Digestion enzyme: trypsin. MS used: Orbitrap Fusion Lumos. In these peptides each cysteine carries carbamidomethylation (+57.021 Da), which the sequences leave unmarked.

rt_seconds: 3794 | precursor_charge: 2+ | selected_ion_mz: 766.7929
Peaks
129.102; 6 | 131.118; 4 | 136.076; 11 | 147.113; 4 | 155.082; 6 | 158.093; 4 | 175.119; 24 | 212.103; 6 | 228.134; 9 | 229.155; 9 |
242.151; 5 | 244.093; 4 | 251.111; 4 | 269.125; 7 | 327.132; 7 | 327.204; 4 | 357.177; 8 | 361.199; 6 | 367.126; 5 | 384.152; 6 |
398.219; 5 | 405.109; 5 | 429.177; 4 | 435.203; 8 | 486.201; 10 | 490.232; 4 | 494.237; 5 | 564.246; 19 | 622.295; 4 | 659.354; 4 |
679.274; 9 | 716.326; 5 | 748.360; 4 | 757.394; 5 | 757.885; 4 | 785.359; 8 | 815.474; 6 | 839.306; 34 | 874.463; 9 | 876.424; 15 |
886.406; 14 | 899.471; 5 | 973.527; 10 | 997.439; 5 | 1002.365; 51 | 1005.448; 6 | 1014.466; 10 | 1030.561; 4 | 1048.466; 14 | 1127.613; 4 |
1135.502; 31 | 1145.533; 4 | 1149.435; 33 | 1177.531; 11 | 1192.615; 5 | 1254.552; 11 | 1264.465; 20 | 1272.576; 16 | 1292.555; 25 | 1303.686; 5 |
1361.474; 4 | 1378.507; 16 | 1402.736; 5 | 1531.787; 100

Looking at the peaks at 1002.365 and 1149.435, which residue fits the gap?
The interval measures 147.070 and matches phenylalanine (F), residue mass 147.068.

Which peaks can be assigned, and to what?
175.119 → y1
435.203 → y3
564.246 → y4
679.274 → y5
839.306 → y6
1002.365 → y7
1149.435 → y8
1264.465 → y9
1378.507 → y10
155.082 → b2
269.125 → b3
384.152 → b4
158.093 → y1-NH3
1361.474 → y10-NH3
251.111 → b3-H2O
367.126 → b4-NH3
327.132 → internal PND
405.109 → internal CDE
136.076 → imm. Y

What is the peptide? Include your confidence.
#1 GPNDFYCDEMER (0.99)

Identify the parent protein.
T-complex protein 1 subunit alpha (g.16497, A0A1B6G8J9, Cuerna arida), residues 382 to 393.

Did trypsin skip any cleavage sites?
No site was missed.

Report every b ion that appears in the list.
b2, b3 and b4.